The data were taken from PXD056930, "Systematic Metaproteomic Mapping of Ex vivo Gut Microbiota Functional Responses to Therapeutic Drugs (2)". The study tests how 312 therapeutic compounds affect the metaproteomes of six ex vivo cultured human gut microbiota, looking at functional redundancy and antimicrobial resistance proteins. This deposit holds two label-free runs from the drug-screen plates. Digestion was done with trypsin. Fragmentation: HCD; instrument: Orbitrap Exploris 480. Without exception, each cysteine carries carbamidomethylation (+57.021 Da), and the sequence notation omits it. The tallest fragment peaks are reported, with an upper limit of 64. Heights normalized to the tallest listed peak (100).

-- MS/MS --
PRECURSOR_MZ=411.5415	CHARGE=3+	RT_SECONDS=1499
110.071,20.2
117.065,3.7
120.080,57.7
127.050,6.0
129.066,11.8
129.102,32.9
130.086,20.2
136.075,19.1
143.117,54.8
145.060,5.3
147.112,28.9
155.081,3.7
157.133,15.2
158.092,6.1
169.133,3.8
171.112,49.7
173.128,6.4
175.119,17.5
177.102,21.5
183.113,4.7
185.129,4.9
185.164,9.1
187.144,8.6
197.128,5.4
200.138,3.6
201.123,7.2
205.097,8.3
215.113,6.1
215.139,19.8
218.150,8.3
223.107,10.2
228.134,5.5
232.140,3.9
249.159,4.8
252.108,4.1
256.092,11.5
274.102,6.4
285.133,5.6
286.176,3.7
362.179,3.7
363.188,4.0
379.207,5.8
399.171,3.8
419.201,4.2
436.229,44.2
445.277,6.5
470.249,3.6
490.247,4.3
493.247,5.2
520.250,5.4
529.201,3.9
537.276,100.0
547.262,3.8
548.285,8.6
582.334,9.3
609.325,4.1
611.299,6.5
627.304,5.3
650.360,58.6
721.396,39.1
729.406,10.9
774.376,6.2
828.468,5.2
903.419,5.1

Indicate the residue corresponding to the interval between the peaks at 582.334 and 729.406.
They sit 147.072 apart, and that matches phenylalanine (F) (residue mass 147.068).

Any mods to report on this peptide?
Modifications to report: none.

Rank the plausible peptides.
MGSEVFHNLAK
Posterior probability: 0.99
Not ruled out: none found

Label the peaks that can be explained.
110.071: H immonium
120.080: F immonium
129.102: y1-H2O
130.086: y1-NH3
147.112: y1
200.138: y2-H2O
201.123: y2-NH3
218.150: y2
256.092: int(GSE-H2O)
274.102: int(GSE)
436.229: int(HNLA)
445.277: y4
582.334: y5
729.406: y6
828.468: y7
Probably co-isolated: GAGFEFHDEVK (3+), giving b2 129.066, y4 490.247, y5 627.304, y6 774.376, y7 903.419